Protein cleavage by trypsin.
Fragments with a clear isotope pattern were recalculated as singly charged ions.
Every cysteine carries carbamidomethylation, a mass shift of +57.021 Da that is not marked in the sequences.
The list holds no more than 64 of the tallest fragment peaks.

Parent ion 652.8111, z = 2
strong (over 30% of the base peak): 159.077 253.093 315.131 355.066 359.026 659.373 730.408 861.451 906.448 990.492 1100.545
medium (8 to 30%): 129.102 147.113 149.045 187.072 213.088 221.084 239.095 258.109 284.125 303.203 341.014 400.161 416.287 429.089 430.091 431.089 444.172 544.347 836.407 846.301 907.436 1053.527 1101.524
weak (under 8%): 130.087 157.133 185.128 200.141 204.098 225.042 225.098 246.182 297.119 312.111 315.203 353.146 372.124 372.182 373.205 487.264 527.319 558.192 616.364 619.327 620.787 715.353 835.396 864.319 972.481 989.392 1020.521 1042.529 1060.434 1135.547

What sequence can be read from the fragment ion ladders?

With m/z 652.8111 and charge 2+, the precursor has a neutral mass of 1303.608 Da.

The y series goes from the C-terminus, and its starting value is water plus a proton (19.018):
y1 147.113: +128.095 = K
y2 246.182: +99.069 = V
y3 303.203: +57.021 = G
y4 416.287: +113.084 = L/I
y5 544.347: +128.060 = Q
y6 659.373: +115.026 = D
y7 730.408: +71.035 = A
y8 861.451: +131.043 = M
y9 990.492: +129.041 = E
MH+ - last y ion: 314.12 = a gap consistent with Q + W

Start at 1.007 (a proton) and follow the b series from the N-terminus:
b(n) 187.072: +186.065 = a gap consistent with W, or A + D, or E + G
b(n) 315.131: +128.059 = Q
b(n) 444.172: +129.041 = E

Result: [186.065]QEMADQLGVK, incomplete where a mass is shown. Read L as L or I.

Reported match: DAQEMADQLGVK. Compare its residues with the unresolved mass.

186.065 Da is DA, whose residues add up to 186.064.
Total: 1303.608 Da calculated, 1303.608 Da from the precursor.

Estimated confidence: 99%
Peak labels:
147.113 → y1
246.182 → y2
303.203 → y3
416.287 → y4
544.347 → y5
659.373 → y6
730.408 → y7
861.451 → y8
990.492 → y9
187.072 → b2
315.131 → b3
444.172 → b4
129.102 → y1-H2O
130.087 → y1-NH3
527.319 → y5-NH3
972.481 → y9-H2O
1100.545 → y10-H2O
1101.524 → y10-NH3
297.119 → b3-H2O
558.192 → b5-NH3
159.077 → a2
258.109 → internal QE